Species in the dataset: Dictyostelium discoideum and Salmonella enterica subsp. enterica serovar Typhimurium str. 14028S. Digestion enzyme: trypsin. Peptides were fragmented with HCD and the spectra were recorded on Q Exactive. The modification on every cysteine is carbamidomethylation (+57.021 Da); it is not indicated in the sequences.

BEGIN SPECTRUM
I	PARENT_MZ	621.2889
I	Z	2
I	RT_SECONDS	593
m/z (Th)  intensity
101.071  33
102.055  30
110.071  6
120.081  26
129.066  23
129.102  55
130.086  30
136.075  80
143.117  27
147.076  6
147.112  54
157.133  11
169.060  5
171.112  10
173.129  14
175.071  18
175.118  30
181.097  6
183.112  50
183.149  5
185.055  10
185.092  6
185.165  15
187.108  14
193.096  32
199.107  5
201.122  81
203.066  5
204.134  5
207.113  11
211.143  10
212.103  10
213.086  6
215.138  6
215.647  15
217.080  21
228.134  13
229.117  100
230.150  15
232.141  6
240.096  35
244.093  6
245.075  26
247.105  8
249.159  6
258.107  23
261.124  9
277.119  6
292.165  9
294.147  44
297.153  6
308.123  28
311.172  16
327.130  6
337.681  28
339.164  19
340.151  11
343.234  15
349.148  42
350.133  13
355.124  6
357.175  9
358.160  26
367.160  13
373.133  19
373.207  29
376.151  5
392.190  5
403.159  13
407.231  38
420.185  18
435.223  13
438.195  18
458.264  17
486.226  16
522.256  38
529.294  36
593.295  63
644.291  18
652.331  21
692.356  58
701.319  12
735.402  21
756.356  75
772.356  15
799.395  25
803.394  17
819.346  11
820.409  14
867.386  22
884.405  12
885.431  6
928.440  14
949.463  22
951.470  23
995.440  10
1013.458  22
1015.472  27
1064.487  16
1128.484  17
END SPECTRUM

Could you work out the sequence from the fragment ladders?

At charge 2+, a precursor m/z of 621.2889 gives a neutral mass of 1240.563 Da.

y series read C-terminus first; origin at water plus a proton (19.018):
y1 147.112: +128.094 = K
y2 294.147: +147.035 = M(+15.99)
y3 407.231: +113.084 = L/I
y4 522.256: +115.025 = D
y5 593.295: +71.039 = A
y6 756.356: +163.061 = Y
y8 1013.458: +257.102 = tentatively A + W, or C(+57.02) + P, or E + Q, order unknown
y9 1128.484: +115.026 = D
MH+ minus the last y ion: 113.09 = L/I

Reading the b ions from the N-terminus, with a proton (1.007) as the start:
b2 229.117: +228.110 = tentatively D + L/I, or E + V, or M + P, order unknown
b3 358.160: +129.043 = E

Given the precursor mass, the b ion at 358.160 and the y ion at 756.356 break bonds that are 128.06 apart: Q

For the matched peptide, LDEQYADLM[+15.9949]K, the calculated mass is 1240.565 Da. Telling L from I takes more than these masses.

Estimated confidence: almost certain
Identified fragments: 101.071 is immonium Q | 102.055 is immonium E | 129.102 is y1-H2O | 130.086 is y1-NH3 | 136.075 is immonium Y | 147.112 is y1 | 201.122 is a2 | 229.117 is b2 | 230.150 is y2-CH4SO | 277.119 is y2-NH3 | 294.147 is y2 | 297.153 is y5++ | 340.151 is b3-H2O | 343.234 is y3-CH4SO | 350.133 is int YAD | 355.124 is int DEQ-H2O | 358.160 is b3 | 373.133 is int DEQ | 376.151 is int DLM[+15.9949] | 407.231 is y3 | 522.256 is y4 | 529.294 is y5-CH4SO | 593.295 is y5 | 692.356 is y6-CH4SO | 756.356 is y6 | 867.386 is y7-NH3 | 949.463 is y8-CH4SO | 995.440 is y8-H2O | 1013.458 is y8 | 1064.487 is y9-CH4SO | 1128.484 is y9
Another precursor seems to contribute: GAVSEFTSAM[+15.9949]VK (2+), giving 129.066 is b2 | 228.134 is b3 | 652.331 is y6 | 799.395 is y7 | 928.440 is y8 | 1015.472 is y9